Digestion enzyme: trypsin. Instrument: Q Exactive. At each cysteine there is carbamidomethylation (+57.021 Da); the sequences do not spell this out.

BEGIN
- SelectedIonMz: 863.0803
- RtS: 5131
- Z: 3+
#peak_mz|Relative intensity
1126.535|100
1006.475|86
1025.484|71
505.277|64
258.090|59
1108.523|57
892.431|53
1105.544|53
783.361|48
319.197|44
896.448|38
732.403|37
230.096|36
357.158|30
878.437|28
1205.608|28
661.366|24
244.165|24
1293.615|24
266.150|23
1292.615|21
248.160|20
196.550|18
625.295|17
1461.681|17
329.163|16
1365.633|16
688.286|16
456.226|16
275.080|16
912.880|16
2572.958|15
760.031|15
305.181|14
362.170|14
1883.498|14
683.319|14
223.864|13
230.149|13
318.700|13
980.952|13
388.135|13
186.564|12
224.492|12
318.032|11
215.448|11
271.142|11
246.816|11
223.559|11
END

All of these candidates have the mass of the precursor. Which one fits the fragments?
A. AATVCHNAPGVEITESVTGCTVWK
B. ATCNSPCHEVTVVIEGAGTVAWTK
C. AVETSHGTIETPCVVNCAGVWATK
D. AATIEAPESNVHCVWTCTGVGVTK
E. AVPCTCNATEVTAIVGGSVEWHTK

C, AVETSHGTIETPCVVNCAGVWATK. Matching b and y ions: 0 for A, 2 for B, 13 for C, 1 for D and 1 for E.

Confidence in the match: 0.99
Peak annotations: [(230.10, "int(PC-CO)"), (230.15, "y2-H2O"), (248.16, "y2"), (258.09, "int(PC)"), (275.08, "int(NC)"), (319.20, "y3"), (357.16, "int(PCV)"), (456.23, "int(PCVV)"), (505.28, "y4"), (625.30, "b6"), (661.37, "y6"), (732.40, "y7"), (783.36, "b8"), (878.44, "b9-H2O"), (892.43, "y8"), (896.45, "b9"), (1006.48, "y9"), (1025.48, "b10"), (1105.54, "y10"), (1108.52, "b11-H2O"), (1126.54, "b11")]